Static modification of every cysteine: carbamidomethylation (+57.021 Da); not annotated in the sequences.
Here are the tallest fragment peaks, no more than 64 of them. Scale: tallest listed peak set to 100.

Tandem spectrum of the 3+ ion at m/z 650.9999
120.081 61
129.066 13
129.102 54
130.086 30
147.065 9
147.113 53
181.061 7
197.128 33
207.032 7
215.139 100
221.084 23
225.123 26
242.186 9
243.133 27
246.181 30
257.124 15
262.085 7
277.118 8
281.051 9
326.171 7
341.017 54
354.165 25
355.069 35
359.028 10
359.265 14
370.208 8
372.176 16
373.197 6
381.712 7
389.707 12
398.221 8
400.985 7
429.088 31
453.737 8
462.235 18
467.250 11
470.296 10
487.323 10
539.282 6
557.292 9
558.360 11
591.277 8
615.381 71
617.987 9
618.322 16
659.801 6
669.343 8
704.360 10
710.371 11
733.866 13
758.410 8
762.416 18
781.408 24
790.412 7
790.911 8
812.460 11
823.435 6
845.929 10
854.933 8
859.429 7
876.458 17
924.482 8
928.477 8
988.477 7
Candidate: EIELKDAFENM[+15.9949]GAQLVK
Confidence: very strong
Other candidates: none in contention
Calculated monoisotopic mass: 1949.9768 Da
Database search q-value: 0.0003
Measured neutral mass: 1949.978 Da
Order not fixed by the main ion series: E1-I2, K5-E9
Peak labels:
120.081: imm. F
129.066: internal GA
129.102: y1-H2O
130.086: y1-NH3
147.113: y1
215.139: a2
225.123: b2-H2O
242.186: internal LK
243.133: b2
246.181: y2
257.124: internal GAQ
262.085: internal NM[+15.9949]
277.118: internal FE
354.165: b3-H2O
359.265: y3
370.208: internal GAQL
372.176: b3
373.197: y7-NH3^2
381.712: y7^2
462.235: internal KDAF
467.250: b4-H2O
470.296: y4-NH3
487.323: y4
558.360: y5
615.381: y6
659.801: b11-H2O^2
710.371: b6-H2O
733.866: y13^2
758.410: y14-CH4SO^2
762.416: y7
781.408: b7-H2O
790.412: y14^2
790.911: y14^2 13C
812.460: y8-CH4SO
845.929: y15-H2O^2
854.933: y15^2
859.429: y8-NH3
876.458: y8
928.477: b8-H2O
988.477: y9-NH3

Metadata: Proteolysis was carried out with trypsin. Instrument of acquisition: Orbitrap Astral.